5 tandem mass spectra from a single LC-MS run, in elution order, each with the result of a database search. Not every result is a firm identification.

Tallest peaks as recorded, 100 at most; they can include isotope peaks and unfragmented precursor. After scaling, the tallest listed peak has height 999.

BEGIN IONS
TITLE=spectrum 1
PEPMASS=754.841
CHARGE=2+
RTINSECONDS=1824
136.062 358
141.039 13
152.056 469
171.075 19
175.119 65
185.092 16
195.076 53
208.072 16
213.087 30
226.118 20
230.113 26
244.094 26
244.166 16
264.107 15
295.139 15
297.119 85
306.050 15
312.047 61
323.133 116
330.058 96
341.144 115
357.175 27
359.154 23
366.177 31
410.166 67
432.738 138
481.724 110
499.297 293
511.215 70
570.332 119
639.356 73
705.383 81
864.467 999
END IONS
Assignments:
175.119 y1
213.087 b2-H2O
226.118 int PQ
230.113 int TQ
341.144 b3-H2O
359.154 b3
432.738 y8-H3PO4^2
481.724 y8^2
499.297 y4
570.332 y5
639.356 y6-H3PO4
864.467 y8-H3PO4
Candidate peptides:
1. ETQSTPQS(ph)APQVR (confidence 98%)
Modified residues: phosphorylation on S8 | Order not shown by the fragments: E1-Q3, S4-T5, P6-S8, P10-V12

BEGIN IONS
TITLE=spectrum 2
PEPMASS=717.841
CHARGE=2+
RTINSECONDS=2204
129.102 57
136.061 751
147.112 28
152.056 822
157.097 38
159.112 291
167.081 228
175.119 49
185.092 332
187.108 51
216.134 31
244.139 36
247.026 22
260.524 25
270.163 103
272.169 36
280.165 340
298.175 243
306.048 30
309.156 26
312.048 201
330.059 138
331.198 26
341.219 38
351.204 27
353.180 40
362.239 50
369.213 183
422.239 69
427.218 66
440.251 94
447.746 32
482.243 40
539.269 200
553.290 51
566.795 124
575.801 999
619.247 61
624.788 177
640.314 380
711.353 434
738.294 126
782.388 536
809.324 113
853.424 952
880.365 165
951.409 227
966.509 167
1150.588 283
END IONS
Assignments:
157.097 int PS-CO
159.112 a2
167.081 int PS-H2O
175.119 y1
185.092 int PS
187.108 b2
244.139 y2-H3PO4
280.165 int PSI-H2O
298.175 int PSI
353.180 b4-H2O
369.213 int PSIA
427.218 y9-H3PO4^2
440.251 int PSIAA
482.243 y4-H3PO4
539.269 y5-H3PO4
575.801 y12-H3PO4^2
619.247 y5-H2O
624.788 y12^2
640.314 y6-H3PO4
711.353 y7-H3PO4
738.294 y6
782.388 y8-H3PO4
809.324 y7
853.424 y9-H3PO4
880.365 y8
951.409 y9
966.509 y10-H3PO4
1150.588 y12-H3PO4
Candidate peptides:
1. SVPSIAAATGTHS(ph)R (confidence 85%)
2. SVPSIAAATGT(ph)HSR (confidence 10%)
Modified residues: phosphorylation on S13 | Order not shown by the fragments: S1-V2, P3-I5, T9-S13

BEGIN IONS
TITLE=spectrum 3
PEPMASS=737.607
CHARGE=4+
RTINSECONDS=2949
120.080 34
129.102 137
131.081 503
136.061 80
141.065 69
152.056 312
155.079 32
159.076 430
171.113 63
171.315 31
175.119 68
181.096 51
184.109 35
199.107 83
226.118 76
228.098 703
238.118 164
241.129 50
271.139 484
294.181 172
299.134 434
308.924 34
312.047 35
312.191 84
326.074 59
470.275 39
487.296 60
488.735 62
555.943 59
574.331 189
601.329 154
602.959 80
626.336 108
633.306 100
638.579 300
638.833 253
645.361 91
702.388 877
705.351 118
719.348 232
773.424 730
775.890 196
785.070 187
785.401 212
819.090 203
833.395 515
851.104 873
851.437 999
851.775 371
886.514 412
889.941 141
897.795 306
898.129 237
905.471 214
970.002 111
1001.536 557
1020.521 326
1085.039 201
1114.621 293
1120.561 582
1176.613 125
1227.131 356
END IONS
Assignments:
129.102 y1-H2O
131.081 a2
141.065 b2-H2O
159.076 b2
171.113 int PT-CO
181.096 int PT-H2O
199.107 int PT
228.098 b3-H3PO4
294.181 int PTL-H2O
299.134 b4-H3PO4
312.191 int PTL
326.074 b3
470.275 y4-NH3
487.296 y4
574.331 y5
626.336 y12^2
645.361 y6
702.388 y7
773.424 y8
785.070 y22^3
785.401 y22^3+i
851.104 y24^3
851.437 y24^3+i
851.775 y24^3+2i
886.514 y9
905.471 y17^2
970.002 y18^2
1001.536 y10
1020.521 y19^2
1085.039 y20^2
1114.621 y11
1120.561 y21^2
Candidate peptides:
1. SAS(ph)APTLAETEKETAEHLDLAGASSRPK (confidence 95%)
Modified residues: phosphorylation on S3 | Order not shown by the fragments: S1-A2, P5-T6, K12-E16, S25-K28

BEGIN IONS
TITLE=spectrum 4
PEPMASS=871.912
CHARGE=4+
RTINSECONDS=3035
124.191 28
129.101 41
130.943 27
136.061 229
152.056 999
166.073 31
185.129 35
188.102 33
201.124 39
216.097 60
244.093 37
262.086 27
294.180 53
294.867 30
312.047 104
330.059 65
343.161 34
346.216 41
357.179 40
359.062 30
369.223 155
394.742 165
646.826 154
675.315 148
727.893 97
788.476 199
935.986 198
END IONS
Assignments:
185.129 b2
244.093 int ADG
343.161 int VNE
346.216 y6^2
357.179 b4
369.223 y3
394.742 y7^2
727.893 y13-H3PO4^2
788.476 y7
935.986 y17-H3PO4^2
Candidate peptides:
1. IADGVNEINTENM(ox)VSSIEPEKQDS(ph)PPPKPPR (confidence 55%)

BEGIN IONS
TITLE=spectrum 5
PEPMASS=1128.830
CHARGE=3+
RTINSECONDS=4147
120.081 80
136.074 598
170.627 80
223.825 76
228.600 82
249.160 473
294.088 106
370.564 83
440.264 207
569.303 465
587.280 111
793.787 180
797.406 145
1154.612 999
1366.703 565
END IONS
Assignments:
120.081 immonium F
136.074 immonium Y
249.160 a2
440.264 y4
569.303 y5
797.406 y7
1154.612 y10
1366.703 y12
Candidate peptides:
1. YLGDAFGS(ph)PQTDHGFETDPDPFLLDEPAPR (confidence 45%)
2. YLGDAFGSPQT(ph)DHGFETDPDPFLLDEPAPR (confidence 5%)
3. YLGDAFGSPQTDHGFET(ph)DPDPFLLDEPAPR (confidence 5%)

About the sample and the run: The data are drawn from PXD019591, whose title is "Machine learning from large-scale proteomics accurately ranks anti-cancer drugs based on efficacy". Species sampled: Homo sapiens. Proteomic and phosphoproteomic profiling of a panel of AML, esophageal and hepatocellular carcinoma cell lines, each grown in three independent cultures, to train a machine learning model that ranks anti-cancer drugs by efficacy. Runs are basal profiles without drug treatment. Sample conditions: material: cancer cell line. Digestion of the proteins employed trypsin. These spectra were measured on Q Exactive Plus.